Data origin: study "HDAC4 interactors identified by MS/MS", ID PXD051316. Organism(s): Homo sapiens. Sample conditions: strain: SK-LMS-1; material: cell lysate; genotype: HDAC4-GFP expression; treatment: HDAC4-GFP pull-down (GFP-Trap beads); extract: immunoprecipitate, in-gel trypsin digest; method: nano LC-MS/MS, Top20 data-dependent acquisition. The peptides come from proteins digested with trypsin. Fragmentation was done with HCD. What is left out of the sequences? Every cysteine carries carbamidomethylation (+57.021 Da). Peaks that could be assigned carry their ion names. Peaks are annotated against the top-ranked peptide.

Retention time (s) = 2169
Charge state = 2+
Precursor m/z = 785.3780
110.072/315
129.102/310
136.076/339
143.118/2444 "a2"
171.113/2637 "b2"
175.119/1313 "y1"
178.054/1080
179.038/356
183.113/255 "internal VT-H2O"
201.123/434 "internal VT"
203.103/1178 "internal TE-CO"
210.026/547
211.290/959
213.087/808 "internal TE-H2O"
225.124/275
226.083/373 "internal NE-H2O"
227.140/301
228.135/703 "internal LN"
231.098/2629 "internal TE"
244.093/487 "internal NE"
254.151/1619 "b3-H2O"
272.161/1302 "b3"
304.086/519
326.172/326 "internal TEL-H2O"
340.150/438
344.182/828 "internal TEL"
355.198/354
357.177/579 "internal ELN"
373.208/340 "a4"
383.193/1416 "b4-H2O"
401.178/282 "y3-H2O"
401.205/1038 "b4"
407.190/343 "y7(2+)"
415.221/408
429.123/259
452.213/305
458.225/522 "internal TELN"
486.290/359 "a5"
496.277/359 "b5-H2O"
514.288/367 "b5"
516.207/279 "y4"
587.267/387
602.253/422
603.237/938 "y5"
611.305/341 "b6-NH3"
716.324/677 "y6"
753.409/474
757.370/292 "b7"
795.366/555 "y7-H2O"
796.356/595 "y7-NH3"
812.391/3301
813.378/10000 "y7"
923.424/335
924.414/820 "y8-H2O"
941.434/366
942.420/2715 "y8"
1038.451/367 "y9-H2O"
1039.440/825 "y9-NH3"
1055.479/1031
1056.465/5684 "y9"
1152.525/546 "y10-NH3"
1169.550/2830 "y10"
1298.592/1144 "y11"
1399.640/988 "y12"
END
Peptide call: AVTELNEPLSN(-nh3)EDR, 0.75
Observed mass: 1568.741 Da